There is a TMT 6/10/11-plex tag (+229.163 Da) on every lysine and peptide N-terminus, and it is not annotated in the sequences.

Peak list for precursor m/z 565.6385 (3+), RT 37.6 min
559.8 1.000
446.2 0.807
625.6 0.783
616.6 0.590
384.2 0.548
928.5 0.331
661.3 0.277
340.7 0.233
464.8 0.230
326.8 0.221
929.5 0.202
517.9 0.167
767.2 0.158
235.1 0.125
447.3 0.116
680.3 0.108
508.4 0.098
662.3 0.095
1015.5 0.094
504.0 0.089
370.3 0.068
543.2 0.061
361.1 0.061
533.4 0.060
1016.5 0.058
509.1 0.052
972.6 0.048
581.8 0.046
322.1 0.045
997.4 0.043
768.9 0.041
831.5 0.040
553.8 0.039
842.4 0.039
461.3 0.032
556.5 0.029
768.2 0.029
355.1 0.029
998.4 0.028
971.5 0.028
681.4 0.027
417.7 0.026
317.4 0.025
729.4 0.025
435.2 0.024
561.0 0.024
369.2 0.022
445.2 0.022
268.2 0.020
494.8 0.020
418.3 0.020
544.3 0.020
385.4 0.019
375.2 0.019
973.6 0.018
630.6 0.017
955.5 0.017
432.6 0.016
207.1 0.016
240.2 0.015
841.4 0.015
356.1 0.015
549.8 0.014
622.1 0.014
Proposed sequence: SEPHSPGIPEIFR
Confidence: 0.99
Elemental formula: C74[13C]4H120N19[15N]O22
Calculated mass: 1693.8991 Da
Error: -3.2 ppm
Measured neutral mass: 1693.894 Da
Order not shown by the fragments: S1-E2, P9-E10, F12-R13
Peak identities: {"y2": 322.1, "b4²⁺": 340.7, "b5²⁺": 384.2, "y3": 435.2, "b2": 446.2, "b2+i": 447.3, "b7²⁺": 461.3, "y8²⁺": 464.8, "y9²⁺": 508.4, "b8²⁺": 517.9, "b3": 543.2, "b3+i": 544.3, "precursor-H2O³⁺": 559.8, "y11²⁺": 625.6, "y5": 661.3, "b4": 680.3, "b4+i": 681.4, "b5": 767.2, "b5+i": 768.2, "y7": 831.5, "y8": 928.5, "y8+i": 929.5, "y9": 1015.5}

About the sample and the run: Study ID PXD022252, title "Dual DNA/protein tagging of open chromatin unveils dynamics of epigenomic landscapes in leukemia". The sample derives from Homo sapiens. The proteins underwent trypsin digestion. The instrument was LTQ Orbitrap, and the fragmentation method was CID. Expect fragment mass errors of up to 0.5 m/z.